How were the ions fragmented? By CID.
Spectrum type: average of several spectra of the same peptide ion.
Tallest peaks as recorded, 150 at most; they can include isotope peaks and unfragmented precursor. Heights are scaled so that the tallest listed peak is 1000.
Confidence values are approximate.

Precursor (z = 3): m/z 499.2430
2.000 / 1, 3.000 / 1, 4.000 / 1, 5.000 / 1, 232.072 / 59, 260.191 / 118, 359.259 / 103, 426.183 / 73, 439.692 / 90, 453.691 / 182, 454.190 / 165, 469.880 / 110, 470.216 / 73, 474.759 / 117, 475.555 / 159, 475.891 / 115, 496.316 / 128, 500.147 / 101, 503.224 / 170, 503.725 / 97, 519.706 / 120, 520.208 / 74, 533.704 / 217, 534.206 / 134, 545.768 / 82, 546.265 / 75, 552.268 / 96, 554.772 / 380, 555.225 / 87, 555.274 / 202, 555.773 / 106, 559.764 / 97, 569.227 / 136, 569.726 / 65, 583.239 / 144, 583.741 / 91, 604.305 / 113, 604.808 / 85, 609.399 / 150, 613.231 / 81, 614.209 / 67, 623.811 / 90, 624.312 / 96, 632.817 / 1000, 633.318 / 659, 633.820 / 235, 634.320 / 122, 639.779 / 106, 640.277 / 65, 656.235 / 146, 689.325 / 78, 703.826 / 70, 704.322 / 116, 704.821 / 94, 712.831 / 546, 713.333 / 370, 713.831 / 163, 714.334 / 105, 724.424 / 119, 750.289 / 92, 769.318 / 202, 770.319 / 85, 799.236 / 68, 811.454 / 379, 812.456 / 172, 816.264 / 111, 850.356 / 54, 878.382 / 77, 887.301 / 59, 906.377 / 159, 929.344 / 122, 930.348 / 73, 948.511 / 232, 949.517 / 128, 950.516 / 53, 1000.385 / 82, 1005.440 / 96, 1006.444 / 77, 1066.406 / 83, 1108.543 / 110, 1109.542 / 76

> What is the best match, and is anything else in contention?
AC(cam)GVC(cam)HSDLHVLK
Estimated probability: 0.99

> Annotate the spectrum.
y2 (260.191) | y3 (359.259) | y4 (496.316) | y5 (609.399) | y6 (724.424) | y7 (811.454) | y8 (948.511) | y8^2 (474.759) | y9 (1108.543) | y9^2 (554.772) | y10^2 (604.305) | y11^2 (632.817) | y12^2 (712.831) | y12^3 (475.555) | b2 (232.072) | b8 (887.301) | b9 (1000.385) | b10^2 (569.227) | y9-H2O^2 (545.768) | y11-H2O^2 (623.811) | y11-NH3^2 (624.312) | y12-H2O^2 (703.826) | y12-NH3^2 (704.322) | internal-C(cam)HSD (500.147) | y12^3 13C (475.891) | y9-H2O^2 13C (546.265) | y9^2 13C (555.274) | y9^2 13C2 (555.773) | b10^2 13C (569.726) | y10^2 13C (604.808) | y11^2 13C (633.318) | y11^2 13C2 (633.820) | y11^2 13C3 (634.320) | y12-NH3^2 13C (704.821) | y12^2 13C (713.333) | y12^2 13C2 (713.831) | y12^2 13C3 (714.334) | y7 13C (812.456) | y8 13C (949.517) | y8 13C2 (950.516) | y9 13C (1109.542)